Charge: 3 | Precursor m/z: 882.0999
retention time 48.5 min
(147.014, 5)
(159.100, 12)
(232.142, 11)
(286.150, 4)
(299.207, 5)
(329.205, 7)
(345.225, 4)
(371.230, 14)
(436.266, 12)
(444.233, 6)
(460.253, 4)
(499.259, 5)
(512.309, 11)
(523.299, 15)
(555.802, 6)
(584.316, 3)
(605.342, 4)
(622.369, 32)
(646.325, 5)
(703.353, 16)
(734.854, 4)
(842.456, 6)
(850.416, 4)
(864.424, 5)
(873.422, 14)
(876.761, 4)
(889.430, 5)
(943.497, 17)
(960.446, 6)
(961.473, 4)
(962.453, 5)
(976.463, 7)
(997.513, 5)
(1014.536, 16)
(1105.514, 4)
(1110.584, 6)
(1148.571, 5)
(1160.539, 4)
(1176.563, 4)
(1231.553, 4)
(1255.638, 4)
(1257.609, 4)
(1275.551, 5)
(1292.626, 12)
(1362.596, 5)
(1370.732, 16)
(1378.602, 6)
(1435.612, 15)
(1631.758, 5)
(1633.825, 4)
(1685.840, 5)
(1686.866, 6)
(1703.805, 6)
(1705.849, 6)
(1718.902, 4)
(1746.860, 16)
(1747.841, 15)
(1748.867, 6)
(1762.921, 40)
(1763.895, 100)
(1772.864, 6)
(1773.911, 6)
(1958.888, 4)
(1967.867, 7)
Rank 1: APLHSVGYTALVGSDAESWGWDLGR
Estimated confidence: very strong
Not ruled out: -
PTMs: none
Molecular formula: C119H174N32O37
Theoretical neutral mass: 2643.2718 Da
Precursor mass error: +2.3 ppm
Matched intensity: 51%
Bonds covered: 21 of 24
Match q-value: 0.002
Precursor neutral mass: 2643.278 Da
Residues the ladder does not order: A1-L3, G7-Y8
Annotation:
159.10 → z1
232.14 → y2
299.21 → c3
329.21 → z3
345.23 → y3
436.27 → c4
444.23 → z4
460.25 → y4
499.26 → b10++
523.30 → c5
555.80 → b11++
605.34 → b6
622.37 → c6
646.33 → y5
703.35 → y6
842.46 → c8
873.42 → z7
889.43 → y7
943.50 → c9
960.45 → z8
962.45 → b19-H2O++
976.46 → y8
997.51 → b10
1014.54 → c10
1105.51 → y9
1110.58 → b11
1160.54 → z10
1176.56 → y10
1275.55 → z11
1362.60 → z12
1370.73 → c14
1378.60 → y12
1435.61 → y13
1631.76 → z15
1685.84 → c17
1703.81 → z16+H
1772.86 → c18

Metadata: The sample: run type: standard; material: synthetic tryptic peptide pool. Mass spectrometer: Orbitrap Fusion ETD. Fragmentation method: EThcD. Origin: chemical peptide synthesis.